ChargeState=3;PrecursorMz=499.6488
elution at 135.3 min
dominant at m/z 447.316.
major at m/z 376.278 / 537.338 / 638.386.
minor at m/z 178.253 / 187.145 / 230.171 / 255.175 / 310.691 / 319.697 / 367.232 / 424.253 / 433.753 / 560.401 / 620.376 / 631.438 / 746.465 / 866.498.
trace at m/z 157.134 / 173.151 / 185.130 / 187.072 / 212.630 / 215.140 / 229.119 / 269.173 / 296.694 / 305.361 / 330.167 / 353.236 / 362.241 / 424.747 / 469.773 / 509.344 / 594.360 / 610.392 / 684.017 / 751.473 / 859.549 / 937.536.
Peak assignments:
- 376.278: y1
- 447.316: y2
- 560.401: y3
- 631.438: y4
- 746.465: y5
- 859.549: y6
- 367.232: b1
- 424.253: b2
- 212.630: b2++
- 537.338: b3
- 269.173: b3++
- 638.386: b4
- 319.697: b4++
- 751.473: b5
- 866.498: b6
- 433.753: b6++
- 937.536: b7
- 620.376: b4-H2O
- 310.691: b4-H2O++
- 424.747: b6-H2O++
- 509.344: a3
- 610.392: a4
- 157.134: internal AL-CO
- 185.130: internal AL
- 187.072: internal DA
- 187.145: internal LT-CO
- 215.140: internal LT
- 229.119: internal ID
- 330.167: internal TID
- 230.171: tag ion
Peptide: (+229.16)-HGLTIDALAK(+229.16), probability 99%
Mods: a TMT 6/10/11-plex tag on the N-terminus and a TMT 6/10/11-plex tag on K10 | Formula: C62[13C]8H119N15[15N]2O18 | Theoretical neutral mass: 1495.9128 Da | Mass error: +7.8 ppm | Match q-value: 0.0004 | Protein match: Peptidoglycan-binding LysM (Dhaf_2242, B8FSR2) | Location: 85-94 | Taxon: Desulfitobacterium hafniense | Measured neutral mass: 1495.925 Da | Order taken from the database: none

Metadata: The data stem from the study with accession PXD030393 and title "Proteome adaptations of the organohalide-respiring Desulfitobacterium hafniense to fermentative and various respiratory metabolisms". The sample comes from Desulfitobacterium hafniense DCB-2. Enzymatic digestion was performed using trypsin. These are HCD spectra acquired on Orbitrap Fusion Lumos.